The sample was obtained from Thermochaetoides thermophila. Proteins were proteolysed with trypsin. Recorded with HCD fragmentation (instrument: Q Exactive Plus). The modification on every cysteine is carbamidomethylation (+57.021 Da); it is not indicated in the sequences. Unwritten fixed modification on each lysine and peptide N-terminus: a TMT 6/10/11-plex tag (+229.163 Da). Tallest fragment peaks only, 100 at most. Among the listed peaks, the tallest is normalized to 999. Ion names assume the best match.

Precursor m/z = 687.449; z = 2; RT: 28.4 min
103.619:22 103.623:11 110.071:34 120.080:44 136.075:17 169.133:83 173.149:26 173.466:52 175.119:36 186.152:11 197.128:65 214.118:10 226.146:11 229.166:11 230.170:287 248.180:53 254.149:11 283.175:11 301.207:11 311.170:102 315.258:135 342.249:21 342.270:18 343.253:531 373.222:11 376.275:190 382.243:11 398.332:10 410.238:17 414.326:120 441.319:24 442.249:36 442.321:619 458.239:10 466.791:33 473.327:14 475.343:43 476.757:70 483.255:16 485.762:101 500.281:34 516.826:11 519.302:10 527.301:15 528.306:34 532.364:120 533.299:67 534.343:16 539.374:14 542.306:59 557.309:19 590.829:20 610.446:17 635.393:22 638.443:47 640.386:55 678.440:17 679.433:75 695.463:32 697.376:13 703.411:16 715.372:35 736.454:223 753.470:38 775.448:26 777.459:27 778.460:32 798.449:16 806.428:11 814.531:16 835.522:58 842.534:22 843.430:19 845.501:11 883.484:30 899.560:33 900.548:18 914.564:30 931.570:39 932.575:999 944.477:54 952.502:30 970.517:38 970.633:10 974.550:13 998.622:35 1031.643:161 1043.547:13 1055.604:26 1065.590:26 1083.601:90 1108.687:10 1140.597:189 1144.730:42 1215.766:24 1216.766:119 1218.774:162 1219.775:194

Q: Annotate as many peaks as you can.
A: 376.275 y1 +K; 475.343 y2 +V; 532.364 y3 +G; 679.433 y4 +F; 736.454 y5 +G; 835.522 y6 +V; 932.575 y7 +P; 466.791 y7(2+); 1031.643 y8 +V; 343.253 b1 +L; 442.321 b2 +V; 539.374 b3 +P; 638.443 b4 +V; 695.463 b5 +G; 842.534 b6 +F; 899.560 b7 +G; 998.622 b8 +V; 315.258 a1; 414.326 a2; 610.446 a4; 970.633 a8; 678.440 p-H2O(2+); 169.133 int. VP-CO; 197.128 int. VP; 254.149 int. PVG; 458.239 int. PVGFG; 557.309 int. PVGFGV; 120.080 imm. F; 230.170 intact tag

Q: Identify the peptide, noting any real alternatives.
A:
- LVPVGFGVK - confident, 99%

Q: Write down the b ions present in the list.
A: b1, b2, b3, b4, b5, b6, b7 and b8.

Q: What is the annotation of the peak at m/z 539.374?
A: Identity of m/z 539.374: b3 - the first 3 residues (LVP), charge 1+.

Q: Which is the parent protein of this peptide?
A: Elongation factor 1-beta (CTHT_0047780, G0SAU1, Chaetomium thermophilum), residues 178 to 186.

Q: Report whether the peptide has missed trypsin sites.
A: None.